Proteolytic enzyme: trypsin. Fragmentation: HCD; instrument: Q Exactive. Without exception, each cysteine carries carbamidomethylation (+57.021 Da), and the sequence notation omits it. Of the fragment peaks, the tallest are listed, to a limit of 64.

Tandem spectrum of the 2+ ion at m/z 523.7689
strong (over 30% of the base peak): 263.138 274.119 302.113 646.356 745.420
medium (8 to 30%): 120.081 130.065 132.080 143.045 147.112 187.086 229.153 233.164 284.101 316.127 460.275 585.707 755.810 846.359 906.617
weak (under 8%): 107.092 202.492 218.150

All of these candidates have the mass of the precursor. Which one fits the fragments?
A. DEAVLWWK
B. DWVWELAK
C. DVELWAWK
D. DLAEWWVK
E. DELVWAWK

B (DWVWELAK). Matches among the b and y ions: 1 for A, 6 for B, 1 for C, 1 for D and 1 for E.

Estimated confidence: secure, 99%
Peak assignments: y1 147.112; y2 218.150; a2 274.119; b2-H2O 284.101; b2 302.113; internal WE 316.127; y4 460.275; y5 646.356; y6 745.420